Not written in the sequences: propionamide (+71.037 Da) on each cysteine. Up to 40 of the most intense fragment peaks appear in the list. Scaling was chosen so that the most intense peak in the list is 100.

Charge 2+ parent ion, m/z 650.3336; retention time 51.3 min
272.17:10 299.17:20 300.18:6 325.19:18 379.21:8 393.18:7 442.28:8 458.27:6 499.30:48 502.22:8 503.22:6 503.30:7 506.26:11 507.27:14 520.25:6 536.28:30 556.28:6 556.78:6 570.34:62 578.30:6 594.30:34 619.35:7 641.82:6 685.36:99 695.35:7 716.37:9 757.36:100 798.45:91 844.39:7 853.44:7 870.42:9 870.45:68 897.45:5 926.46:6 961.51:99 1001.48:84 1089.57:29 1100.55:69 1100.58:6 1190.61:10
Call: AQVMLYSQGFR (almost certain)
Modified residues: none
Molecular formula: C58H90N16O16S
Theoretical neutral mass: 1298.6441 Da
Mass error: +6.5 ppm
Intensity explained: 39%
Cleavages seen: 7 of 10
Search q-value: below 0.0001
Source protein: Cytoplasmic dynein 1 heavy chain 1 (DYNC1H1, Q14204)
Residues: 2050-2060
Organism: Homo sapiens
Observed mass: 1298.653 Da
Specificity: one end was not made by the enzyme
Order not fixed by the main ion series: A1-Q2, G9-R11
Fragment ions:
272.17 10 none
299.17 20 b3
300.18 6 none
325.19 18 none
379.21 8 y3
393.18 7 none
442.28 8 none
458.27 6 none
499.30 48 none
502.22 8 none
503.22 6 none
503.30 7 none
506.26 11 none
507.27 14 y4
520.25 6 none
536.28 30 none
556.28 6 none
556.78 6 none
570.34 62 none
578.30 6 none
594.30 34 y5
619.35 7 none
641.82 6 p-NH3++
685.36 99 none
695.35 7 none
716.37 9 none
757.36 100 y6
798.45 91 none
844.39 7 none
853.44 7 y7-NH3
870.42 9 none
870.45 68 y7
897.45 5 none
926.46 6 none
961.51 99 none
1001.48 84 y8
1089.57 29 none
1100.55 69 y9
1100.58 6 none
1190.61 10 none

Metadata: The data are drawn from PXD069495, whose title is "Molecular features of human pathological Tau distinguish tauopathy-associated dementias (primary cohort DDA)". The material is from Homo sapiens. The proteins underwent trypsin digestion. Instrument = timsTOF Pro.